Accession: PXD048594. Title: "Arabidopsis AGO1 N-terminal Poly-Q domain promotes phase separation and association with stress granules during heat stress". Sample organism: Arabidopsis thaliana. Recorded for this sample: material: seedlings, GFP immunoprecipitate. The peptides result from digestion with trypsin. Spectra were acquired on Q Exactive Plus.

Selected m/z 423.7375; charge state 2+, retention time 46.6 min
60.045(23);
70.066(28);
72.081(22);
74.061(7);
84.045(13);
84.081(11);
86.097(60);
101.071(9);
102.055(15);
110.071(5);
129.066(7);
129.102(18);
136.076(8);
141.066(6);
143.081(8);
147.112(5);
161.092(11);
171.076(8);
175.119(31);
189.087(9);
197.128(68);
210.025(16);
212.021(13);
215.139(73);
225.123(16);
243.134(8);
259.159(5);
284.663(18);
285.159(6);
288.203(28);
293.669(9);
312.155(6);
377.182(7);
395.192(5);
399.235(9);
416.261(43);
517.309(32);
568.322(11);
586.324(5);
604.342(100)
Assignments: y1 +R = 175.119 | y2 +L = 288.203 | y3 +Q = 416.261 | y4 +T = 517.309 | y4 2+ = 259.159 | y5 +S = 604.342 | b2 +EL = 243.134 | y3-NH3 = 399.235 | y5-H2O 2+ = 293.669 | b2-H2O = 225.123 | b3-H2O = 312.155 | a1 = 102.055 | a2 = 215.139 | internal ST-CO = 161.092 | internal ST-H2O = 171.076 | internal ST = 189.087 | immonium S = 60.045 | immonium T = 74.061 | immonium E-H2O = 84.045 | immonium L/I = 86.097 | immonium Q = 101.071
Rank 1: ELSTQLR
Confidence in the match: confident, 99%
PTMs: none; Chemical formula: C35H63N11O13; Calculated monoisotopic mass: 845.4607 Da; Mass error: -0.3 ppm; Share of listed intensity explained: 66%; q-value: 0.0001; Residues the ladder does not order: E1-L2